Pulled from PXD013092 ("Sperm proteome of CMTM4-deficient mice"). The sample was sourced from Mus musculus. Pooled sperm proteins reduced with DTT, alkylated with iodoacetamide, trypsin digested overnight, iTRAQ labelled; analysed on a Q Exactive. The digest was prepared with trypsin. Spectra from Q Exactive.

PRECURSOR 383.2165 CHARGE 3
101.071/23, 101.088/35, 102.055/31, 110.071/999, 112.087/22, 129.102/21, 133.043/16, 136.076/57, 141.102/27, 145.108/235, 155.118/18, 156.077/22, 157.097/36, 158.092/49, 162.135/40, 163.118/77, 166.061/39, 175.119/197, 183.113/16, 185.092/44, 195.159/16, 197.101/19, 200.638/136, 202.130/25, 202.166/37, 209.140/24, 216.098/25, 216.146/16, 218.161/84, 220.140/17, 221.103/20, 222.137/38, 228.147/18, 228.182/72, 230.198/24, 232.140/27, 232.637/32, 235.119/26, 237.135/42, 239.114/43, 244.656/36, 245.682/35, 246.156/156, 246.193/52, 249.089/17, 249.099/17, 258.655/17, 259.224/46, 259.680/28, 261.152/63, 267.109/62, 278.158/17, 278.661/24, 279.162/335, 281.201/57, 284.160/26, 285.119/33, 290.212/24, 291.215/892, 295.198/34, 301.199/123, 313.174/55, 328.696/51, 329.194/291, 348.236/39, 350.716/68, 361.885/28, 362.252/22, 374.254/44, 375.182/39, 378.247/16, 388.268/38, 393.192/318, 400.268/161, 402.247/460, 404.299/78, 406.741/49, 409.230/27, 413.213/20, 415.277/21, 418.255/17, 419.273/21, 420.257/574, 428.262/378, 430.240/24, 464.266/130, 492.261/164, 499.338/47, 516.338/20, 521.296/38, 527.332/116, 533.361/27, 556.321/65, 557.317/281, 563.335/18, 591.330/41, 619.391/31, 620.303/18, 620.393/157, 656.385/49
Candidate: [iTRAQ4plex]-TM[Oxidation]VVHEK[iTRAQ4plex] (near certain, 99%)
Modifications: an iTRAQ 4-plex tag on the N-terminus, oxidation on M2 and an iTRAQ 4-plex tag on K7
Elemental formula: C44[13C]6H86N12[15N]2O14S
Calculated mass: 1146.6311 Da
Precursor mass error: -3.0 ppm
Backbone bonds with an ion: 6 of 6
From protein: Superoxide dismutase [Cu-Zn] (Sod1, P08228)
Protein positions: 117-123
Protein's organism: Mus musculus
Neutral mass: 1146.628 Da
Stretches of unproven order: none
Annotation:
y1	291.215
y2	420.257
y3	557.317
y3 2+	279.162
y4	656.385
y4 2+	328.696
b1	246.156
b2	393.192
b3	492.261
b4	591.330
y2-H2O	402.247
b2-CH4SO	329.194
b2-H2O	375.182
b3-CH4SO	428.262
b4-CH4SO	527.332
a1	218.161
a3	464.266
a4	563.335
precursor-CH4SO 3+	361.885
internal VH-CO	209.140
internal VH	237.135
internal HE-CO	239.114
internal HE-H2O	249.099
internal HE	267.109
imm E	102.055
imm H	110.071
cleaved tag	145.108